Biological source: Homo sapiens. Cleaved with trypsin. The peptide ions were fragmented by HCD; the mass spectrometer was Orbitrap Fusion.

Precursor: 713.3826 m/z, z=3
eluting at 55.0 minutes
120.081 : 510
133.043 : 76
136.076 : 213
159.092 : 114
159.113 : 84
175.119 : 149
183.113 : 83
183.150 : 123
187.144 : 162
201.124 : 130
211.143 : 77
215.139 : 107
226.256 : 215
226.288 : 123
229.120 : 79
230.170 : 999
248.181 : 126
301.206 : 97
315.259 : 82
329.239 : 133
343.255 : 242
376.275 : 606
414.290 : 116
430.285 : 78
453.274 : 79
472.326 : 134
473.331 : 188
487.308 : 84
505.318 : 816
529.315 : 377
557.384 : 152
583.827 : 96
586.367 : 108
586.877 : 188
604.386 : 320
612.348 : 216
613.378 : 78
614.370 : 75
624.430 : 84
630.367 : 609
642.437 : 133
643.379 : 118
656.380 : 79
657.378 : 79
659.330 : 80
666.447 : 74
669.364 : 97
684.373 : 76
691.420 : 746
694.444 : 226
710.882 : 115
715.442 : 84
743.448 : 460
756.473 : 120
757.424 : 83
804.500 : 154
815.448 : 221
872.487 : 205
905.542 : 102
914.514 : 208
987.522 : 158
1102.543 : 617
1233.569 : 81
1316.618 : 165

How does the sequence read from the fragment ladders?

Precursor neutral mass is 2137.126 Da (m/z 713.3826, charge state 3+).

y ions in order from the C-terminus, measured from water plus a proton (19.018):
y1 376.275: +357.257 = K(+229.16)
y2 505.318: +129.043 = E
y3 604.386: +99.068 = V
y4 691.420: +87.034 = S
y5 804.500: +113.080 = L/I
y6 905.542: +101.042 = T
End of the y ladder to MH+: 1232.59 = a gap of unknown composition

b series from the N-terminal end, starting value H+ (1.007):
b1 301.206: +300.199 = A with the terminal +229.16
b2 414.290: +113.084 = L/I
b3 529.315: +115.025 = D
b4 630.367: +101.052 = T
b5 743.448: +113.081 = L/I
b6 872.487: +129.039 = E
b7 987.522: +115.035 = D
b8 1102.543: +115.021 = D
b9 1233.569: +131.026 = M

With a calculated mass of 2137.123 Da, (tmt)-ALDTLEDDMTISVEK(tmt) is the matched peptide. The steps do not tell L from I, so the letters chosen there are not shown by the ladders.

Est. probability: 99%
Fragment ions:
internal IS-H2O: 183.113
internal TL-CO: 187.144
internal IS: 201.124
internal TL: 215.139
internal LD: 229.120
tag ion: 230.170
b1+: 301.206
y1+: 376.275
b2+: 414.290
y6++: 453.274
y2-H2O+: 487.308
y2+: 505.318
b3+: 529.315
y3-H2O+: 586.367
y3+: 604.386
b4-H2O+: 612.348
b4+: 630.367
y4+: 691.420
b5+: 743.448
y5+: 804.500
b6+: 872.487
y6+: 905.542
b7+: 987.522
b8+: 1102.543
b9+: 1233.569
b10-H2O+: 1316.618